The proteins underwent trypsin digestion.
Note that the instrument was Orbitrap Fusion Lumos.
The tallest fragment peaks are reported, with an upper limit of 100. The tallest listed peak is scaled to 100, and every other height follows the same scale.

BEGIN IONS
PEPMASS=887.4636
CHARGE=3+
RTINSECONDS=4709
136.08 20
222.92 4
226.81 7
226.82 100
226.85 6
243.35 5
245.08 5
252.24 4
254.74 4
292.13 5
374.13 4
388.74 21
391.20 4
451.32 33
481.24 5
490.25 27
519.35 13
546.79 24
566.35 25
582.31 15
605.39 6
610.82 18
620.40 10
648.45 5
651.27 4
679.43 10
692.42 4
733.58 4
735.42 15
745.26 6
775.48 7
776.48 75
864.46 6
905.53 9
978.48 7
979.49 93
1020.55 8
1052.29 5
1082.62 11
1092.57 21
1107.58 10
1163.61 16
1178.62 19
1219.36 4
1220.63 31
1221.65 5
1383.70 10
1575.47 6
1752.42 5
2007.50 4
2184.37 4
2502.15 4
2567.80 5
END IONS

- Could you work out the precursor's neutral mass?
  2659.369 Da, obtained as 3 × (m/z − 1.00728).

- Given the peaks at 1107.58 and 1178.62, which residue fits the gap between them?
  The spacing comes out at 71.04. That corresponds to alanine (A), residue mass 71.04.

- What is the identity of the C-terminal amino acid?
  K, lysine.

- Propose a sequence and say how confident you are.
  {"(+304.21)-TLTDEDIAGYVASDEPLDK(+304.21)": 0.99}

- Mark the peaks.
  Y immonium	136.08
int. DE	245.08
int. AGY	292.13
y4^2	388.74
int. AGYV	391.20
y1	451.32
b2	519.35
y2	566.35
b3	620.40
y3	679.43
b4	735.42
y4	776.48
b5	864.46
y5	905.53
b6	979.49
y6	1020.55
b7	1092.57
y7	1107.58
b8	1163.61
y8	1178.62
b9	1220.63
b10	1383.70

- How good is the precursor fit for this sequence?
  The computed m/z is 887.4648; the error is therefore -1.3 ppm.

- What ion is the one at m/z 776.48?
  At m/z 776.48 the ion is y4, which denotes the last 4 residues (PLDK), charge 1+.

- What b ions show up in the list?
  b2, b3, b4, b5, b6, b7, b8, b9 and b10.

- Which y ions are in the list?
  y1, y2, y3, y4, y5, y6, y7 and y8.